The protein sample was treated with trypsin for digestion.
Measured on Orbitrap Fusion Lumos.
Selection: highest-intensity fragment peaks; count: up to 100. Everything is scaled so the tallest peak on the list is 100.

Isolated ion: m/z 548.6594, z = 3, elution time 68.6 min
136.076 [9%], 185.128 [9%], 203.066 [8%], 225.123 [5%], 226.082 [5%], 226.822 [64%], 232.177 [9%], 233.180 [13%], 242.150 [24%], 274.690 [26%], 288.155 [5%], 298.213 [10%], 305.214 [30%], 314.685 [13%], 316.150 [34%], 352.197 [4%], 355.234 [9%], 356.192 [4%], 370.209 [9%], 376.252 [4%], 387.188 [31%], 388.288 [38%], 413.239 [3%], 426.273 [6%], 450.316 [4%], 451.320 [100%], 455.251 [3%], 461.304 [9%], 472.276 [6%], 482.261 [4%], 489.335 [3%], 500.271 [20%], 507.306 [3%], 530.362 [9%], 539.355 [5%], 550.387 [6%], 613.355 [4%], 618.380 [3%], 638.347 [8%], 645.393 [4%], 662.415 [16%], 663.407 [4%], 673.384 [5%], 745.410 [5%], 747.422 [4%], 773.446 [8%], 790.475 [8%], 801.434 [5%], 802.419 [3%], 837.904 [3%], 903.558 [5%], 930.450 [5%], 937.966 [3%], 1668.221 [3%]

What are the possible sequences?
1) SDIALIQIQNPK(tmtpro) (0.99)

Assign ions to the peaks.
mz,ion
451.320,y1 +K(tmtpro)
274.690,y2²⁺ +P
662.415,y3 +N
790.475,y4 +Q
903.558,y5 +I
203.066,b2 +SD
316.150,b3 +I
387.188,b4 +A
500.271,b5 +L
613.355,b6 +I
530.362,y2-H2O
645.393,y3-NH3
773.446,y4-NH3
482.261,b5-H2O
288.155,a3
472.276,a5
185.128,int. IA
242.150,int. IQ
298.213,int. IAL
355.234,int. LIQ
356.192,int. IQN
370.209,int. QIQ
413.239,int. DIAL
426.273,int. ALIQ
305.214,cleaved tag

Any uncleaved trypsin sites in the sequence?
Zero missed sites.